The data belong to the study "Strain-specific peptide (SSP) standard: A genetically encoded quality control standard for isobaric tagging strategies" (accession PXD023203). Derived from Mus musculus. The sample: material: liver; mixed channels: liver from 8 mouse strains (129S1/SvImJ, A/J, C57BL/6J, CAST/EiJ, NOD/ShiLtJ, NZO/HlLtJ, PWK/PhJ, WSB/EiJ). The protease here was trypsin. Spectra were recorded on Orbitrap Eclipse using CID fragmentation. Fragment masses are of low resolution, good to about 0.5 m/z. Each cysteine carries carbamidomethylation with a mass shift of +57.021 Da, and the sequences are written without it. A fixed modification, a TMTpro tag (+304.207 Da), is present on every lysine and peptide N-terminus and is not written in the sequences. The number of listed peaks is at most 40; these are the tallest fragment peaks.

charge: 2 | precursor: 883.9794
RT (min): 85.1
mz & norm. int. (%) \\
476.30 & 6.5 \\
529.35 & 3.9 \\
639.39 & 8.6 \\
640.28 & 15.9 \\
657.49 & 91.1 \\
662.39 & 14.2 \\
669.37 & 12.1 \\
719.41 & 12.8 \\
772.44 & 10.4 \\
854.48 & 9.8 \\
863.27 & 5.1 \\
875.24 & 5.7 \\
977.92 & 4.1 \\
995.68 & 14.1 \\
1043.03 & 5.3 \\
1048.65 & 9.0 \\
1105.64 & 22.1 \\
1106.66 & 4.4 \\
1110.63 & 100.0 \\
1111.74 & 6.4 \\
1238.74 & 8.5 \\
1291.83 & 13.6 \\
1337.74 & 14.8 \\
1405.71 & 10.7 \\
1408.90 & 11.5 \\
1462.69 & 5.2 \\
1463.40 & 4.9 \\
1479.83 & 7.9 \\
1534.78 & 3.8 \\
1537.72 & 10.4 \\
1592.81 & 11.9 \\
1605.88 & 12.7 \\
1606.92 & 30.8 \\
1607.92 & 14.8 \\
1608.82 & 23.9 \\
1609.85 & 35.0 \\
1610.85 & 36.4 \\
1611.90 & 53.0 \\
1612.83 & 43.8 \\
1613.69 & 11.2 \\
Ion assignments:
b(7) 1110.63
y(6) 657.49
y(10) 1105.64
b(9) 1337.74
b(3) 662.39
b(6) 995.68
y(11) 1291.83
b(4) 719.41
b(12) 1592.81
b(10) 1408.90
y(12) 1405.71
y(7) 772.44
a(5) 854.48
y(9) 1048.65
y(6)-H2O 639.39
b(8) 1238.74
b(11) 1479.83
b(2) 476.30
b(7) isotope 1111.74
p-H2O++ 875.24
b(11)-NH3 1462.69
y(10) isotope 1106.66
y(5) 529.35
Likeliest peptide: GNWGYLDQVAALR
Probability: 0.99
Other candidates: nothing close
Modifications: only the fixed ones | Formula: C74[13C]7H124N20[15N]2O22 | Theoretical neutral mass: 1765.9436 Da | Error: +0.4 ppm | Bonds covered: 11 of 12 | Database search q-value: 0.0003 | Observed mass: 1765.944 Da | Residues whose order the peaks leave open: Y5-L6